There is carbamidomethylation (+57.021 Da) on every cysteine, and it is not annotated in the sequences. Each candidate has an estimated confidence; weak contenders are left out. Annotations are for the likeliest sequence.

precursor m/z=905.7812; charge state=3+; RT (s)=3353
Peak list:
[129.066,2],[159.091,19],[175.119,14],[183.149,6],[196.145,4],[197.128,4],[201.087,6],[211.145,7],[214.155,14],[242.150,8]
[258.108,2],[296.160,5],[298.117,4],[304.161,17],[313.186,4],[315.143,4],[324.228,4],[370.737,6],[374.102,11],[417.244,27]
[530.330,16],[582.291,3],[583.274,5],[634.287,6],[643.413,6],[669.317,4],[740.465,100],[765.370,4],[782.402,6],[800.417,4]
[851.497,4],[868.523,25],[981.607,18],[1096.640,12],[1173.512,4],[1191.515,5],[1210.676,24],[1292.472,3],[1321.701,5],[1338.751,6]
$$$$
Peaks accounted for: [(159.091, "imm(W)"), (175.119, "y1"), (183.149, "internal PL-CO"), (201.087, "internal AE"), (211.145, "internal PL"), (214.155, "internal LQ-CO"), (242.150, "internal LQ"), (258.108, "internal AEG"), (304.161, "y2"), (315.143, "internal WQ"), (324.228, "internal PLL"), (370.737, "y6^2"), (417.244, "y3"), (530.330, "y4"), (643.413, "y5"), (740.465, "y6"), (851.497, "y7-NH3"), (868.523, "y7"), (981.607, "y8"), (1096.640, "y9"), (1173.512, "b11-H2O"), (1191.515, "b11"), (1210.676, "y10"), (1321.701, "y11-NH3")]
Peptide: (+43.01)-Q(+0.98)IAEGTSISEMWQNDLQPLLIER (confident)
Monoisotopic mass: 2714.3221 Da
Precursor error: -0.1 ppm
Share of listed intensity explained: 82%
Cleavages seen: 11 of 22
Protein match: Glutaminyl-peptide cyclotransferase (QPCT, Q16769)
Species: Homo sapiens
Residues whose order the peaks leave open: Q1-M11, W12-Q13

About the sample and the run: Species of origin: Homo sapiens. Peptides were produced with trypsin as the protease. Dissociation method: HCD.